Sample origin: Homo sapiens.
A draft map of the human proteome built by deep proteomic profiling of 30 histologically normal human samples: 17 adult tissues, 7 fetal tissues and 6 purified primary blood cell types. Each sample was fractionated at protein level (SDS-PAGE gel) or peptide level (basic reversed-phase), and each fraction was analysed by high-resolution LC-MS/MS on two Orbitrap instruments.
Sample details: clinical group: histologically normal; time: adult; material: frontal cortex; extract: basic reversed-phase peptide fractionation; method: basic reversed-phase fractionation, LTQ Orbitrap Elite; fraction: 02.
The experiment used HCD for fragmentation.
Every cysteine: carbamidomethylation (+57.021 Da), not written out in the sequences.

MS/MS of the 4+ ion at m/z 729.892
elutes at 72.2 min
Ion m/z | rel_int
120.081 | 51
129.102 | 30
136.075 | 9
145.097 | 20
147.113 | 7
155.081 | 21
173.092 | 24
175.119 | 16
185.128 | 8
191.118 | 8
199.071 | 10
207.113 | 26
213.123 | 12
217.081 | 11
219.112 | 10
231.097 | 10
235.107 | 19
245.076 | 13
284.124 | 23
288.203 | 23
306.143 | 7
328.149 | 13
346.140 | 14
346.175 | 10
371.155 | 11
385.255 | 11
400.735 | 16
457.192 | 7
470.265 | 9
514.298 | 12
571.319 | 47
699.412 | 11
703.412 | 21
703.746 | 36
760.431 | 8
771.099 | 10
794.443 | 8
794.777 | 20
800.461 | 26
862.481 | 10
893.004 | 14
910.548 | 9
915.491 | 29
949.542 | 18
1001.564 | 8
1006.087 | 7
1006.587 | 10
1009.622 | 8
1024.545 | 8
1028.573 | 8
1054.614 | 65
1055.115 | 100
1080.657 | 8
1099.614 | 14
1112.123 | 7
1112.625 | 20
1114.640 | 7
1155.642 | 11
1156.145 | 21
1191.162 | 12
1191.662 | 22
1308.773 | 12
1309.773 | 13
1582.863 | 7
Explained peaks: 1055.115 -> y19++ isotope | 1054.614 -> y19++ | 120.081 -> imm F | 571.319 -> y5 | 703.746 -> y19+++ isotope | 915.491 -> y8 | 207.113 -> internal SF-CO | 800.461 -> y7 | 173.092 -> b2 | 284.124 -> b3-H2O | 288.203 -> y2 | 1191.662 -> y22++ isotope | 703.412 -> y19+++ | 155.081 -> b2-H2O | 1156.145 -> y21++ isotope | 794.777 -> y22+++ isotope | 145.097 -> a2 | 235.107 -> internal SF | 949.542 -> y17++ | 400.735 -> y7++ | 175.119 -> y1 | 1099.614 -> y10 | 893.004 -> y16++ | 1191.162 -> y22++ | 514.298 -> y4 | 699.412 -> y6 | 1155.642 -> y21++ | 217.081 -> internal ES | 371.155 -> b4-H2O | 231.097 -> internal TE | 219.112 -> internal FA | 199.071 -> internal ES-H2O | 1006.587 -> y18++ isotope | 136.075 -> imm Y | 794.443 -> y22+++ | 1028.573 -> y9 | 191.118 -> internal FA-CO | 185.128 -> internal AL | 306.143 -> internal SFA | 1112.123 -> y20++ | 1006.087 -> y18++
Peptide: ATESFASDPILYRPVAVALDTKGPEIR
Confidence: almost certain, 99%
Elemental formula: C131H210N34O41
Calculated monoisotopic mass: 2915.5393 Da
Bond coverage: 17 of 26
Protein: Pyruvate kinase PKM (PKM, P14618)
Precursor neutral mass: 2915.539 Da
Residues whose order the peaks leave open: A1-T2, E3-F5, Y12-V17, P24-E25